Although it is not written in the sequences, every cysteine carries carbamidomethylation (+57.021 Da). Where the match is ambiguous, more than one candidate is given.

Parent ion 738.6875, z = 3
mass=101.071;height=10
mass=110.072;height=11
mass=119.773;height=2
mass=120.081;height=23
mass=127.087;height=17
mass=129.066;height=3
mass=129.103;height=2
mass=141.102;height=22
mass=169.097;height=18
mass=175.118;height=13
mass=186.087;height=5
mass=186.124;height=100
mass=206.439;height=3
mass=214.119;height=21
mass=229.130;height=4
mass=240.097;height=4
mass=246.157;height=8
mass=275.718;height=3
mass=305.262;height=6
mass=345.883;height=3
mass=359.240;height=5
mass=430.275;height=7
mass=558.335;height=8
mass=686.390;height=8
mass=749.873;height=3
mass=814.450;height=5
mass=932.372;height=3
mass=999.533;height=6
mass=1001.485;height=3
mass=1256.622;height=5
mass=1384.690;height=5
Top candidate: NVFNM[+15.9949]AHQEQGQQQQALAR (confidence 99%)
Modifications: oxidation on M5
Molecular formula: C91H144N32O31S
Error: +0.5 ppm
Intensity explained: 73%
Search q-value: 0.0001
Protein: Flavohemoprotein (hmp, P39662)
Residues: 41-59
Measured neutral mass: 2213.041 Da
Order not shown by the fragments: N1-V2, F3-H7, E9-Q10, G11-Q12
Labelled peaks:
175.118 → y1
246.157 → y2
359.240 → y3
430.275 → y4
558.335 → y5
686.390 → y6
814.450 → y7
999.533 → y9
1256.622 → y11
1384.690 → y12
214.119 → b2
229.130 → y2-NH3
186.124 → a2
186.087 → int(QG)
101.071 → Q immonium
110.072 → H immonium
120.081 → F immonium

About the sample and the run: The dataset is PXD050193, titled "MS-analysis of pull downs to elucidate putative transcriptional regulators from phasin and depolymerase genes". Origin (species): Cupriavidus necator H16. Sample details: strain: Re2058/pCB113 (derived from H16); material: promoter pull-down eluate from crude protein extract; medium: mineral salts medium with canola oil and urea; treatment: promoter DNA pull-down. For digestion, trypsin was used. Which instrument? Q Exactive HF. The peak lists were processed by MaxQuant, which moves fragments of known charge to their 1+ m/z.